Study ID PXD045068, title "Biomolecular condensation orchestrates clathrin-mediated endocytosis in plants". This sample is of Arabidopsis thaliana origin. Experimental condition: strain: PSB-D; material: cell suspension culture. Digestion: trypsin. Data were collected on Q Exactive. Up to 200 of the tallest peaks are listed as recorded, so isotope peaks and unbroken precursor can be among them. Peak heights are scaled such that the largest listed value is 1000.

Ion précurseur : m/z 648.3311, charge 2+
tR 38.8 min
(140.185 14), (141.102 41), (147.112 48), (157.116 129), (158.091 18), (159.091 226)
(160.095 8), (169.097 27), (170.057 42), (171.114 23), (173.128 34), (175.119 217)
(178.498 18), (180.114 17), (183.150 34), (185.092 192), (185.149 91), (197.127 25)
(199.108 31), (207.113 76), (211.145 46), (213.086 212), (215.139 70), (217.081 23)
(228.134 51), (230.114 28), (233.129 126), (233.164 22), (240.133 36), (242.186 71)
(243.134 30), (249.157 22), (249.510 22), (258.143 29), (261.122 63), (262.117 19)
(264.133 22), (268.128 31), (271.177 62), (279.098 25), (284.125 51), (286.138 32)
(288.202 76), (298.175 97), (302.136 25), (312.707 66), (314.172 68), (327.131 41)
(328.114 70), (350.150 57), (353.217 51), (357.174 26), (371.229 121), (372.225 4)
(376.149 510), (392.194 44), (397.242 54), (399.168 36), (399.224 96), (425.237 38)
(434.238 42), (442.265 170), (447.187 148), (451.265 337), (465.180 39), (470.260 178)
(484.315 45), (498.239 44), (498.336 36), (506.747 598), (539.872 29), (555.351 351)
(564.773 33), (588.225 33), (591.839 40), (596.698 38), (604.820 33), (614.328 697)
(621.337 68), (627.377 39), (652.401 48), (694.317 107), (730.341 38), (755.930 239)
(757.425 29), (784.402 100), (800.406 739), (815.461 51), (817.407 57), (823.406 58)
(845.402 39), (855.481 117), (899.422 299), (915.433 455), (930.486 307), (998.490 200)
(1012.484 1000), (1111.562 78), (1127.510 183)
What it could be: {"SPLVDYGEIFR": "85%"}
PTMs: none
Chemical formula: C60H90N14O18
Error: -6.3 ppm
Bonds covered: 7 of 10
Order not fixed by the main ion series: G7-F10
Annotated peaks:
158.091	y1-NH3+
175.119	y1+
185.092	b2+
298.175	b3+
397.242	b4+
604.820	y10++
621.337	y5+
784.402	y6+
899.422	y7+
998.490	y8+
1111.562	y9+